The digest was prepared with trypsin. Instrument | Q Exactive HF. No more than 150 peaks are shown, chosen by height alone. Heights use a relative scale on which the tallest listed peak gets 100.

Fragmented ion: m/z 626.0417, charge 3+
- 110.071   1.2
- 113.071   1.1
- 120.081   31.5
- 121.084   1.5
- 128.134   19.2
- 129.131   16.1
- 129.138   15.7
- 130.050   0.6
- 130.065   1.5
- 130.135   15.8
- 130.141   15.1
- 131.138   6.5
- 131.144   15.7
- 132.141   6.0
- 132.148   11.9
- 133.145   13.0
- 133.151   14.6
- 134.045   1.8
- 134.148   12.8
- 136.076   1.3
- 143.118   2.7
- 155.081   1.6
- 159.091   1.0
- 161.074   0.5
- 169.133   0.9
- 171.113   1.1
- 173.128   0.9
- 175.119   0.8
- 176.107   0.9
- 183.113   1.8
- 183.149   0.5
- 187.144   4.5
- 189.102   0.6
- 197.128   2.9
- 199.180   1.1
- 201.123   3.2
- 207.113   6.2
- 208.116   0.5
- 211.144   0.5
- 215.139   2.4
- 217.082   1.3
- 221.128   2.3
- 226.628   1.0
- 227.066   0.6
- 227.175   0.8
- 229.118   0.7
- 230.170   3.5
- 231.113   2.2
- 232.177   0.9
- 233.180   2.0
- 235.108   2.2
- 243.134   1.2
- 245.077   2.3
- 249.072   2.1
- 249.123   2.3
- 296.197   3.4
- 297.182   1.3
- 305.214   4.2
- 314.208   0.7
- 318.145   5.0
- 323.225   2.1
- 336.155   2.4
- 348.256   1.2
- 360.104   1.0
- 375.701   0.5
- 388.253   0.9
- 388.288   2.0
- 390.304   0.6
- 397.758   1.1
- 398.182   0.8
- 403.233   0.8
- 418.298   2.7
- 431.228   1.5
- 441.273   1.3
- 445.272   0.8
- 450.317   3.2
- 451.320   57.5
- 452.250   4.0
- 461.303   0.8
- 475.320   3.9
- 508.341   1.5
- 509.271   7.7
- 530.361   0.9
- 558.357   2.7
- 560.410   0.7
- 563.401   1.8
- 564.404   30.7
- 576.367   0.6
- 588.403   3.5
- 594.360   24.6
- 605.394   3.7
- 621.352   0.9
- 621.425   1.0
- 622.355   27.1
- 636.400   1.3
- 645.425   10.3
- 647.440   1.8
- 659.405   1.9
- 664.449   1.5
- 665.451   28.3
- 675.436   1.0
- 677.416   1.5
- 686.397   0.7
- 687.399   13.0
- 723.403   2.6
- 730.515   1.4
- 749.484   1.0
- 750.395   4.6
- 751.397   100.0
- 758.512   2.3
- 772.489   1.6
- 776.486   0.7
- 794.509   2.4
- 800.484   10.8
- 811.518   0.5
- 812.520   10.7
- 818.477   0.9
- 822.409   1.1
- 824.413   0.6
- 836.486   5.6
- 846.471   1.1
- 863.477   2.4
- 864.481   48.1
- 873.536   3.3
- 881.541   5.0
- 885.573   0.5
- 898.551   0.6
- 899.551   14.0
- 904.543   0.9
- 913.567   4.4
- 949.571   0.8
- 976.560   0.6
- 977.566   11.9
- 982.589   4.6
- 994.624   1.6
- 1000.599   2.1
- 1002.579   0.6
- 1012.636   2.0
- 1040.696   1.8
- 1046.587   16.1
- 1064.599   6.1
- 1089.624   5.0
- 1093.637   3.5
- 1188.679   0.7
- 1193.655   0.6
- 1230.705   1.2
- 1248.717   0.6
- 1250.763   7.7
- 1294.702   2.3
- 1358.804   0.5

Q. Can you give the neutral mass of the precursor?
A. 1875.103 Da [(m/z − 1.00728) × 3].

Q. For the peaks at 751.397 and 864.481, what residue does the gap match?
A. The residue mass of leucine or isoleucine (L/I) is 113.084, which matches the gap of 113.084.

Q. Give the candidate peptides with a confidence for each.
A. [TMTpro]-M[Oxidation]GIEILSFTIK[TMTpro]
Confidence: 99%

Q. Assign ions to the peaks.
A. 751.40 [b4], 451.32 [y1], 864.48 [b5], 120.08 [imm(F)], 564.40 [y2], 665.45 [y3], 622.36 [b3], 594.36 [a3], 128.13 [reporter ion], 1046.59 [b7-18], 129.13 [reporter ion], 130.14 [reporter ion], 129.14 [reporter ion], 131.14 [reporter ion], 130.14 [reporter ion], 133.15 [reporter ion], 899.55 [y5], 687.40 [b4-64], 133.15 [reporter ion], 134.15 [reporter ion], 132.15 [reporter ion], 977.57 [b6], 800.48 [b5-64], 812.52 [y4], 509.27 [b2], 131.14 [reporter ion], 207.11 [int. SF-28], 1064.60 [b7], 132.14 [reporter ion], 836.49 [a5], 318.15 [int. SFT-18], 881.54 [y5-18], 187.14 [int. TI-28], 913.57 [b6-64], 305.21 [intact tag], 452.25 [b1], 296.20 [int. ILS-18], 201.12 [int. LS], 197.13 [int. TI-18], 143.12 [int. GI-28], 558.36 [b3-64], 723.40 [a4], 794.51 [y4-18], 336.16 [int. SFT], 215.14 [int. TI], 249.12 [int. FT], 1294.70 [b9-18], 221.13 [int. FT-28], 235.11 [int. SF], 231.11 [int. FT-18], 1000.60 [b7-64], 1012.64 [y6], 647.44 [y3-18], 183.11 [int. LS-18], 994.62 [y6-18], 121.08 [imm(F) isotope], 441.27 [y5-18^2], 243.13 [int. IE], 199.18 [int. IL-28], 171.11 [int. GI], 846.47 [b5-18], 397.76 [y4-18^2], 173.13 [int. LS-28], 445.27 [b2-64], 227.18 [int. IL], 949.57 [a6], 314.21 [int. ILS], 1193.66 [b8-18], 1248.72 [b9-64], 208.12 [int. SF-28 isotope]

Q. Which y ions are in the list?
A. y1, y2, y3, y4, y5 and y6.

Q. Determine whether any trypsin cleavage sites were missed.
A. None were missed.

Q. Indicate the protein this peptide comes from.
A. Flotillin-2 (Flot2, Q9Z2S9), residues 145 to 155.